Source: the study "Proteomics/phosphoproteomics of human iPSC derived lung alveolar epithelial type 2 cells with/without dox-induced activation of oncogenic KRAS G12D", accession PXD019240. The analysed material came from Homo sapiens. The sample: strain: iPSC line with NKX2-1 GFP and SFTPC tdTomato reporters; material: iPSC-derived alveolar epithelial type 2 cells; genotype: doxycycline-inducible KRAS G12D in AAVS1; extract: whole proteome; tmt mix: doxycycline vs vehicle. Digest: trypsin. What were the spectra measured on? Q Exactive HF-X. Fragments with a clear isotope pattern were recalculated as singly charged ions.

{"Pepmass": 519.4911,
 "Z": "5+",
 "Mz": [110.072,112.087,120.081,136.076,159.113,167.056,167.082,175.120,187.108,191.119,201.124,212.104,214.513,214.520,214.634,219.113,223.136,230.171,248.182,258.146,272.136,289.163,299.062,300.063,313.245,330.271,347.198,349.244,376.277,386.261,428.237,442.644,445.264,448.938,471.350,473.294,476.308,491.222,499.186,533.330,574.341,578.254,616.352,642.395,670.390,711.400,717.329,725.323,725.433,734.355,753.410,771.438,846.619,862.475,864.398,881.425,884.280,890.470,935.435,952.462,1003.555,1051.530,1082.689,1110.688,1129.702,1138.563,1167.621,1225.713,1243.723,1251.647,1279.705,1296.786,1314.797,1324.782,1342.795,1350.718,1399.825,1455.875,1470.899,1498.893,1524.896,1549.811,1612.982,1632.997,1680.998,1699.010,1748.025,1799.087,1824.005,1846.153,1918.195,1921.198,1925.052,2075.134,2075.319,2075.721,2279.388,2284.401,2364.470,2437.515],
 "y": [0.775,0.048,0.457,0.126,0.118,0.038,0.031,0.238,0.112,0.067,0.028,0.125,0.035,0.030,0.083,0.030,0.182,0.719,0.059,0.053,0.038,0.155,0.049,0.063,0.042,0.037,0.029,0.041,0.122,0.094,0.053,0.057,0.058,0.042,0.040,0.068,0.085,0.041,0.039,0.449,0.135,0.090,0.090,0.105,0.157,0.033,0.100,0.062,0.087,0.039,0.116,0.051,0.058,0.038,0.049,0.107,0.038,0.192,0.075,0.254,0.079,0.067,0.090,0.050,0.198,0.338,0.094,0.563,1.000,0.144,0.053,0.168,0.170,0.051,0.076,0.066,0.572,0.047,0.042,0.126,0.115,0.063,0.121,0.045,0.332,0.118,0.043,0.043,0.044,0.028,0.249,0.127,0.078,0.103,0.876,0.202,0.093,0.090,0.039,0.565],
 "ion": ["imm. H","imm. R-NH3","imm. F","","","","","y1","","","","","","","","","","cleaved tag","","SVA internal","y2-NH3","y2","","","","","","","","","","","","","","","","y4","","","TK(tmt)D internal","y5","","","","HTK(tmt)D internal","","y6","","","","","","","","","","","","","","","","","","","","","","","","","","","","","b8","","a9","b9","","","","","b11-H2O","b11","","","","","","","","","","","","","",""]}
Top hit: (tmt)-RFVGHTK(tmt)DVLSVAFSSDNR
Confidence: 99%
Elemental formula: C109[13C]8H187N31[15N]2O33; Explained intensity: 28%; Cleavages seen: 8 of 18; Protein match: Small ribosomal subunit protein RACK1 (RACK1, P63244); Residues: 100-118; Residues the ladder does not order: R1-D8, L10-S11, V12-A13, S16-D17